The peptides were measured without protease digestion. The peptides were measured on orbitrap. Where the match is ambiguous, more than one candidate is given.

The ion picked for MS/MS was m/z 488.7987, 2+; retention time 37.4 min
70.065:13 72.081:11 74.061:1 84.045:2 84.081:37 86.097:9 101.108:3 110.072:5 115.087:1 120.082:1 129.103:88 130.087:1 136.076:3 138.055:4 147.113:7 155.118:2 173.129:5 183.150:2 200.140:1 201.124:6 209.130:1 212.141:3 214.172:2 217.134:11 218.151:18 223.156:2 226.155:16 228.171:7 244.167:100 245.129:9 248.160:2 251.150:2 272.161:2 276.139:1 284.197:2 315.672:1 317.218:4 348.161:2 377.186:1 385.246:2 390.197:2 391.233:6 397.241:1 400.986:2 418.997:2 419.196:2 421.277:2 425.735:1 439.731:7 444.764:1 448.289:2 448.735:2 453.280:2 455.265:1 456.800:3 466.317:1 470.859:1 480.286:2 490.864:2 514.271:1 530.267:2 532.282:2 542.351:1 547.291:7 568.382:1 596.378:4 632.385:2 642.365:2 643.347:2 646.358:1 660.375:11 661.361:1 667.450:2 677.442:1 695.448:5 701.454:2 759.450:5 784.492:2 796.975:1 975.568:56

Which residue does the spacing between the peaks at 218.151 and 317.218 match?
The gap is 99.067, which matches valine (V), residue mass 99.068.

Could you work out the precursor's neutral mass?
975.583 Da, found by subtracting 1.00728 from the m/z and multiplying the difference by 2.

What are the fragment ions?
218.15 y2 +KA, 317.22 y3 +V, 701.45 y7, 276.14 b2 +KM(+15.99), 377.19 b3 +T, 547.29 b5 +VA, 660.38 b6 +I, 759.45 b7 +V, 200.14 y2-H2O, 201.12 y2-NH3, 784.49 y8-CH4SO, 212.14 b2-CH4SO, 530.27 b5-NH3, 596.38 b6-CH4SO, 642.37 b6-H2O, 643.35 b6-NH3, 695.45 b7-CH4SO, 101.11 a1, 632.39 a6, 456.80 p-CH4SO^2, 480.29 p-NH3^2, 72.08 imm. V, 74.06 imm. T, 84.08 imm. K-NH3, 86.10 imm. L/I

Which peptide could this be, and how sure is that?
KM(+15.99)TVAIVKA - 0.99

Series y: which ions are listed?
y2, y3 and y7.